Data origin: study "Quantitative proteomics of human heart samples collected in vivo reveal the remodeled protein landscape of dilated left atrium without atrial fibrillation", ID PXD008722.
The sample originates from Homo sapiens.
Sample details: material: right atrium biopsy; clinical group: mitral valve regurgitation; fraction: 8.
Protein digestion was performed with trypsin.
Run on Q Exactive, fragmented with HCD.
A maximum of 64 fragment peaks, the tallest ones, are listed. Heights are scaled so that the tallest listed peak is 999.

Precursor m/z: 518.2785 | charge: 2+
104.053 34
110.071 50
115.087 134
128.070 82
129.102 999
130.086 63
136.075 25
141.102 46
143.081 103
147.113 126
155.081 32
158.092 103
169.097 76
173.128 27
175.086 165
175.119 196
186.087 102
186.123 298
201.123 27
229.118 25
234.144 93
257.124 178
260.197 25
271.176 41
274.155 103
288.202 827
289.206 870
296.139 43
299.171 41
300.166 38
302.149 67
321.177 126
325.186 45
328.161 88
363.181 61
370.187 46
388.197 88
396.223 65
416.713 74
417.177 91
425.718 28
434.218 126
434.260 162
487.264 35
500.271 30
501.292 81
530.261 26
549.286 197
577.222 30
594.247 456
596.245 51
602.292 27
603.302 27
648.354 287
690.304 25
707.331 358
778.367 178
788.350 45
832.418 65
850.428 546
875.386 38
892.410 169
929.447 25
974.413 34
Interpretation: GKW(ox)VDLSSK
Conf.: 90%
PTMs: oxidation on W3; Elemental formula: C46H74N12O15; Monoisotopic mass: 1034.5397 Da; Bond coverage: 7 of 8; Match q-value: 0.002; Precursor neutral mass: 1034.542 Da
Assignments: 147.113: y1, 234.144: y2, 321.177: y3, 434.260: y4, 549.286: y5, 648.354: y6, 850.428: y7, 425.718: y7^2, 186.123: b2, 388.197: b3, 487.264: b4, 602.292: b5, 129.102: y1-H2O, 130.086: y1-NH3, 832.418: y7-H2O, 416.713: y7-H2O^2, 169.097: b2-NH3, 370.187: b3-H2O, 417.177: W(ox)VD internal, 530.261: W(ox)VDL internal